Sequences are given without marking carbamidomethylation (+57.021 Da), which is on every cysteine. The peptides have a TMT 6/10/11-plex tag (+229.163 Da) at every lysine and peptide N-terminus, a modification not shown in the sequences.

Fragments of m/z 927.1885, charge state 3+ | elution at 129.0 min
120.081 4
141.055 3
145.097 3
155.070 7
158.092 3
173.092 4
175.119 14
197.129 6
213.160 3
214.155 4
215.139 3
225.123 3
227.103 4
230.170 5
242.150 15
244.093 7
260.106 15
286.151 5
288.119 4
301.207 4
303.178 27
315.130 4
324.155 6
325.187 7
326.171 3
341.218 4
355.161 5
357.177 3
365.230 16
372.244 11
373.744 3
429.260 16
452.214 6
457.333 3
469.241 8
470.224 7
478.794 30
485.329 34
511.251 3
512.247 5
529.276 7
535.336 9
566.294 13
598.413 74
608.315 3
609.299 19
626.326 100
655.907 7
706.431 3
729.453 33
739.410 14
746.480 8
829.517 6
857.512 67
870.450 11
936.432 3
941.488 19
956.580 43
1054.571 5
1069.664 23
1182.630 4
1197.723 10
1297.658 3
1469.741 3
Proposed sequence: AALIMQVLQLTADQIAMLPPEQR, probability 99%
Mods: only the fixed ones; Chemical formula: C120[13C]4H212N31[15N]O35S2; Monoisotopic mass: 2778.5339 Da; Bonds covered: 20 of 22; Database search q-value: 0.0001; Observed mass: 2778.544 Da; Order taken from the database: T11-A12, P20-E21
Marked peaks:
ion	m/z
y1+	175.119
y2+	303.178
y4+	529.276
y5+	626.326
y6+	739.410
y7+	870.450
y8+	941.488
y9+	1054.571
y10+	1182.630
y11+	1297.658
y13+	1469.741
b1+	301.207
b2+	372.244
b3+	485.329
b4+	598.413
b5+	729.453
b6+	857.512
b7+	956.580
b8+	1069.664
b9+	1197.723
y1-NH3+	158.092
y2-NH3+	286.151
y4-NH3+	512.247
y5-H2O+	608.315
y5-NH3+	609.299
a3+	457.333
a6+	829.517
int. TA-CO	145.097
int. TA	173.092
int. LT-H2O	197.129
int. VL	213.160
int. LQ-CO	214.155
int. LT	215.139
int. PE	227.103
int. LQ	242.150
int. DQ	244.093
int. MQ	260.106
int. TAD	288.119
int. ADQ	315.130
int. PPE	324.155
int. QVL	341.218
int. PEQ	355.161
int. DQI	357.177
int. PPEQ	452.214
tag ion	230.170

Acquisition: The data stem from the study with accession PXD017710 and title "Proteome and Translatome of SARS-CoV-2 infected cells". The biological source of the sample is Homo sapiens. Experimental condition: run type: fraction series; material: cells; fraction: 8. The peptides result from digestion with trypsin. Setup: Q Exactive HF, HCD.